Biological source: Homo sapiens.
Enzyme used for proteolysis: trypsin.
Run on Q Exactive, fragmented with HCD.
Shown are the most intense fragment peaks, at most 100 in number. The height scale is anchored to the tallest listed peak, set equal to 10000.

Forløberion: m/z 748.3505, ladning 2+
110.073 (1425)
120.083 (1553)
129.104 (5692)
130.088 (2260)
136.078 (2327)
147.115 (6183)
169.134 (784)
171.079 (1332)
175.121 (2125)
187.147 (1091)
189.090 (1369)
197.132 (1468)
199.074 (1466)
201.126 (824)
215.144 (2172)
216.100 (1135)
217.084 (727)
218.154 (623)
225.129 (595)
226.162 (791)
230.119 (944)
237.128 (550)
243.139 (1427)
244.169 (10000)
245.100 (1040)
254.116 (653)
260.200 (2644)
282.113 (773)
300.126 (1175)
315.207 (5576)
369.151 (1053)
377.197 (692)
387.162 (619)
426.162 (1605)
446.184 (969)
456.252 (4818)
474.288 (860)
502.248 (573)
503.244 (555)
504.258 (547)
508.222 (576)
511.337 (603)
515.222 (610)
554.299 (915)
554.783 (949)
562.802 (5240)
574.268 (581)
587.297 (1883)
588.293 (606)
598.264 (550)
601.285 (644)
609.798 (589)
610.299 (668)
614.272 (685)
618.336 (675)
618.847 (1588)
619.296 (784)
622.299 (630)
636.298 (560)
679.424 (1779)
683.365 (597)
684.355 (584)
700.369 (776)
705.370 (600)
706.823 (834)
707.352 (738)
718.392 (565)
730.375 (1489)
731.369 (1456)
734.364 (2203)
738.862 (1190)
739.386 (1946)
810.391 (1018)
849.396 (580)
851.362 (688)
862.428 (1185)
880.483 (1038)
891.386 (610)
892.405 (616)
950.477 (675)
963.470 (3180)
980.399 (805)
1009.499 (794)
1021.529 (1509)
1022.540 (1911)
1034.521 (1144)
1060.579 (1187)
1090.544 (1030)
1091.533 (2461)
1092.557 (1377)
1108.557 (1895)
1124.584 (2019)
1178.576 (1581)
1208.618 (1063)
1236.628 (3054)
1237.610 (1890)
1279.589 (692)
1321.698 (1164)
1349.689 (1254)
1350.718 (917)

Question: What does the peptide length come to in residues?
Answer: The peptide is 14 residues long.

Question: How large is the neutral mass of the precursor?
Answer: 1494.686 Da, obtained as 2 × (m/z − 1.00728).

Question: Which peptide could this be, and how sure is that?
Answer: ESTSGATQFMPDPK [0.99]

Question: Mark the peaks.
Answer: 120.08: imm. F, 129.10: y1-H2O, 130.09: y1-NH3, 147.12: y1, 189.09: a2, 199.07: b2-H2O, 216.10: internal SGA, 217.08: b2, 244.17: y2, 300.13: b3-H2O, 387.16: b4-H2O, 456.25: y4, 515.22: b6-H2O, 587.30: y5, 734.36: y6, 862.43: y7, 891.39: b9-H2O, 963.47: y8, 1034.52: y9, 1091.53: y10, 1178.58: y11

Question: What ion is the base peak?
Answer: That's y2 at m/z 244.169, in other words the last 2 residues (PK), charge 1+.